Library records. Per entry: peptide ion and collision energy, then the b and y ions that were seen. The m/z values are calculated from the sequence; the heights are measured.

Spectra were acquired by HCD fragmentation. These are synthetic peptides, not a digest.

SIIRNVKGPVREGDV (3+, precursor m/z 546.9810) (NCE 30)
'118.09': 15 y(1)
'201.12': 21 b(2)
'233.11': 3 y(2)
'342.21': 3 b(6)²⁺
'386.20': 22 y(7)²⁺
'414.71': 19 y(8)²⁺
'434.77': 24 b(8)²⁺
'478.76': 7 y(9)²⁺
'528.30': 3 y(10)²⁺
'532.83': 3 b(10)²⁺
'575.28': 5 y(5)
'584.35': 15 b(5)
'663.37': 7 y(12)²⁺
'674.35': 12 y(6)
'683.42': 45 b(6)
'719.91': 42 y(13)²⁺
'761.43': 13 b(14)²⁺
'771.40': 28 y(7)
'811.51': 25 b(7)
'828.42': 100 y(8)
'868.54': 8 b(8)
'956.52': 8 y(9)

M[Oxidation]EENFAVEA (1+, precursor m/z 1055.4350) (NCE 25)
'277.09': 19 b(2)
'389.20': 2 y(4)
'406.13': 20 b(3)
'520.17': 32 b(4)
'536.27': 3 y(5)
'650.31': 4 y(6)
'667.24': 100 b(5)
'738.28': 87 b(6)
'779.36': 1 y(7)
'837.34': 84 b(7)
'966.39': 36 b(8)

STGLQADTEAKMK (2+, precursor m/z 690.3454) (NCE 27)
'147.11': 10 y(1)
'189.09': 13 b(2)
'246.11': 33 b(3)
'278.15': 18 y(2)
'359.19': 30 b(4)
'406.25': 12 y(3)
'477.29': 11 y(4)
'487.25': 18 b(5)
'511.25': 15 y(9)²⁺
'558.29': 8 b(6)
'567.79': 16 y(10)²⁺
'596.31': 87 y(11)²⁺
'606.33': 5 y(5)
'646.83': 20 y(12)²⁺
'673.32': 12 b(7)
'707.38': 26 y(6)
'774.36': 2 b(8)
'822.40': 48 y(7)
'893.44': 100 y(8)
'903.41': 3 b(9)
'974.44': 7 b(10)
'1021.50': 91 y(9)
'1102.54': 3 b(11)
'1134.58': 6 y(10)
'1191.60': 26 y(11)
'1233.58': 8 b(12)

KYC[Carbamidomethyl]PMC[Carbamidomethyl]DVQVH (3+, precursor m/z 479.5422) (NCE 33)
'156.08': 100 y(1)
'226.60': 1 b(3)²⁺
'241.64': 1 y(4)²⁺
'255.15': 8 y(2)
'275.13': 2 b(4)²⁺
'292.17': 1 b(2)
'379.17': 1 y(6)²⁺
'383.20': 4 y(3)
'452.20': 17 b(3)
'482.27': 3 y(4)
'493.22': 1 y(8)²⁺
'549.25': 5 b(4)
'597.30': 5 y(5)
'680.29': 2 b(5)
'757.33': 3 y(6)
'955.35': 1 b(7)

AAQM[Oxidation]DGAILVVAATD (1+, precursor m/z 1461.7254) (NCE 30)
'271.14': 16 b(3)
'418.18': 17 b(4)
'533.20': 32 b(5)
'590.22': 41 b(6)
'661.26': 100 b(7)
'774.35': 83 b(8)
'887.43': 89 b(9)
'986.50': 59 b(10)
'1085.57': 24 b(11)

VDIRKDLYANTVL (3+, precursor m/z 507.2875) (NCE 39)
'132.10': 100 y(1)
'215.10': 16 b(2)
'231.17': 7 y(2)
'364.21': 6 b(6)²⁺
'420.75': 3 b(7)²⁺
'484.29': 9 b(4)
'502.28': 8 b(8)²⁺
'517.30': 3 y(5)
'537.80': 12 b(9)²⁺
'594.82': 12 b(10)²⁺
'612.38': 4 b(5)
'645.35': 3 b(11)²⁺
'727.41': 23 b(6)
'840.49': 15 b(7)
'1003.56': 10 b(8)
'1074.59': 12 b(9)
'1188.64': 3 b(10)

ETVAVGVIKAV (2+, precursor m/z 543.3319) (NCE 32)
'118.09': 11 y(1)
'189.12': 16 y(2)
'231.10': 39 b(2)
'265.19': 1 y(5)²⁺
'317.22': 96 y(3)
'330.17': 37 b(3)
'343.23': 6 y(7)²⁺
'401.20': 38 b(4)
'430.30': 42 y(4)
'500.27': 3 b(5)
'529.37': 9 y(5)
'557.29': 6 b(6)
'586.39': 100 y(6)
'656.36': 3 b(7)
'685.46': 41 y(7)
'756.50': 49 y(8)
'769.45': 1 b(8)
'855.57': 16 y(9)
'956.61': 1 y(10)
'968.58': 3 b(10)

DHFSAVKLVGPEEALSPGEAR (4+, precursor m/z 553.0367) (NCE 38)
'175.12': 16 y(1)
'246.16': 28 y(2)
'253.09': 62 b(2)
'265.14': 56 y(5)²⁺
'308.66': 9 y(6)²⁺
'375.20': 5 y(3)
'400.16': 23 b(3)
'432.22': 40 y(4)
'449.74': 2 b(8)²⁺
'487.19': 6 b(4)
'499.28': 1 b(9)²⁺
'527.79': 7 b(10)²⁺
'529.27': 100 y(5)
'558.23': 14 b(5)
'576.31': 1 b(11)²⁺
'616.30': 55 y(6)
'640.84': 10 b(12)²⁺
'656.33': 1 y(13)²⁺
'657.30': 25 b(6)
'705.36': 14 b(13)²⁺
'729.39': 12 y(7)
'740.88': 6 b(14)²⁺
'785.39': 3 b(7)
'800.43': 3 y(8)
'898.48': 4 b(8)
'929.47': 2 y(9)
'997.55': 5 b(9)
'1054.57': 3 b(10)

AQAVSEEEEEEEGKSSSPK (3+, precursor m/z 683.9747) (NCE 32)
'147.11': 20 y(1)
'200.10': 100 b(2)
'244.17': 40 y(2)
'271.14': 52 b(3)
'505.26': 17 y(5)
'690.38': 19 y(7)
'732.82': 18 y(13)²⁺
'797.34': 18 y(14)²⁺
'840.86': 84 y(15)²⁺
'890.39': 42 y(16)²⁺
'925.91': 75 y(17)²⁺
'948.46': 16 y(9)
'1077.51': 17 y(10)
'1206.55': 20 y(11)
'1335.59': 13 y(12)
'1593.68': 16 y(14)

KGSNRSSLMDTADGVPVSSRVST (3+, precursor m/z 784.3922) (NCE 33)
'104.05': 1 imm. M
'120.07': 2 y(1)
'415.73': 1 b(8)²⁺
'416.73': 19 y(8)²⁺
'481.25': 5 b(9)²⁺
'538.76': 10 b(10)²⁺
'589.29': 7 b(11)²⁺
'624.80': 7 b(12)²⁺
'636.33': 23 y(6)
'682.32': 11 b(13)²⁺
'710.83': 19 b(14)²⁺
'735.40': 7 y(7)
'760.36': 10 b(15)²⁺
'830.45': 2 b(8)
'832.45': 100 y(8)
'931.52': 2 y(9)
'961.49': 4 b(9)
'988.54': 8 y(10)
'1076.52': 5 b(10)
'1103.57': 6 y(11)
'1112.04': 3 y(22)²⁺
'1420.65': 2 b(14)

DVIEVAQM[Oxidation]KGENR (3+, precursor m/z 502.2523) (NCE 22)
'175.12': 1 y(1)
'215.10': 20 b(2)
'289.16': 1 y(2)
'302.16': 1 y(5)²⁺
'328.19': 5 b(3)
'375.68': 1 y(6)²⁺
'439.71': 2 y(7)²⁺
'457.23': 3 b(4)
'475.23': 14 y(4)
'475.23': 14 y(8)²⁺
'524.76': 24 y(9)²⁺
'556.30': 1 b(5)
'589.29': 55 y(10)²⁺
'603.32': 1 y(5)
'627.33': 1 b(6)
'645.83': 100 y(11)²⁺
'750.36': 1 y(6)
'949.45': 1 y(8)
'1048.52': 1 y(9)

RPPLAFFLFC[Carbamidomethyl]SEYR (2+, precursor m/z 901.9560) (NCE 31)
'175.12': 35 y(1)
'254.16': 4 b(2)
'338.18': 100 y(2)
'415.24': 3 b(7)²⁺
'471.78': 4 b(8)²⁺
'535.34': 5 b(5)
'545.32': 4 b(9)²⁺
'682.40': 4 b(6)
'775.38': 4 y(12)²⁺
'823.91': 64 y(13)²⁺
'829.47': 5 b(7)
'861.36': 4 y(6)
'942.56': 14 b(8)
'974.44': 4 y(7)
'1089.62': 11 b(9)
'1121.51': 4 y(8)
'1249.66': 10 b(10)
'1339.61': 3 y(10)
'1465.73': 43 b(12)
'1549.75': 11 y(12)
'1646.80': 30 y(13)

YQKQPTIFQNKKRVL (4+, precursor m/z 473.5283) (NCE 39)
'132.10': 3 y(1)
'210.62': 2 b(3)²⁺
'231.17': 4 y(2)
'274.64': 3 b(4)²⁺
'292.13': 35 b(2)
'322.23': 5 y(5)²⁺
'323.17': 6 b(5)²⁺
'344.88': 2 y(8)³⁺
'379.26': 10 y(6)²⁺
'387.27': 39 y(3)
'420.22': 14 b(3)
'443.29': 12 y(7)²⁺
'448.61': 2 y(11)³⁺
'491.30': 2 y(12)³⁺
'515.37': 78 y(4)
'516.82': 100 y(8)²⁺
'548.28': 35 b(4)
'573.36': 38 y(9)²⁺
'623.89': 32 y(10)²⁺
'643.46': 33 y(5)
'672.41': 44 y(11)²⁺
'757.50': 78 y(6)
'885.56': 49 y(7)
'1032.63': 54 y(8)
'1145.72': 10 y(9)
'1246.76': 10 y(10)
'1343.82': 3 y(11)

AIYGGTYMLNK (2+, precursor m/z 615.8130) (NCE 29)
'147.11': 50 y(1)
'185.13': 30 b(2)
'261.16': 27 y(2)
'374.24': 13 y(3)
'505.28': 7 y(4)
'523.75': 12 y(9)²⁺
'769.39': 9 y(6)
'826.41': 21 y(7)
'883.43': 64 y(8)
'1046.50': 100 y(9)